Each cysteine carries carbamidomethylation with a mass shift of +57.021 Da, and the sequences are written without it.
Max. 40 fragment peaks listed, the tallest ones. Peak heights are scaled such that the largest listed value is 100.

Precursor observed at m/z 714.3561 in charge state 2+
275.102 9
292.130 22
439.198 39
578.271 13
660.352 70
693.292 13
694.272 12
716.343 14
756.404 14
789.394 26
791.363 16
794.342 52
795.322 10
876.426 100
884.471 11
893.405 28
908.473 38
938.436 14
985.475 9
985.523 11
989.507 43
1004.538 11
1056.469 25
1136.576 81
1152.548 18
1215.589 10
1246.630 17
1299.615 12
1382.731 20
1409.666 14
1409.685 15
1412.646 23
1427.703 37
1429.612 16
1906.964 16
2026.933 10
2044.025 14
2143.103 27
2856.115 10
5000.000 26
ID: YQFISEPLGSMR
Reliability: fairly high
Alternatives: none found
Formula: C64H98N16O19S | Theoretical neutral mass: 1426.6915 Da | Matched intensity: 46% | Bonds covered: 5 of 11 | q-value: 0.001 | Observed mass: 1426.698 Da | Residues whose order the peaks leave open: Y1-Q2, P7-R12
Fragment annotation: b2-NH3 at 275.102, b2 at 292.130, b3 at 439.198, y6 at 660.352, y7 at 789.394, y8 at 876.426, y9 at 989.507, y10 at 1136.576, y11-H2O at 1246.630, prec at 1427.703

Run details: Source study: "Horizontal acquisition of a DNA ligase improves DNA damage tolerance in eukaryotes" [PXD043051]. Material from Adineta vaga was analysed. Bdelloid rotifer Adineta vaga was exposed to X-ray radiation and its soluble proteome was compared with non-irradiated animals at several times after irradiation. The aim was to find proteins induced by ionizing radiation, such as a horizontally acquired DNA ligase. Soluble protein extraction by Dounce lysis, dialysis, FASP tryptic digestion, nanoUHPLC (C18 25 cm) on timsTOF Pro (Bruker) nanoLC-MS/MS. Sample conditions: material: whole animal soluble protein extract. Cleavage enzyme: trypsin. The mass spectrometer used for acquisition was timsTOF Pro.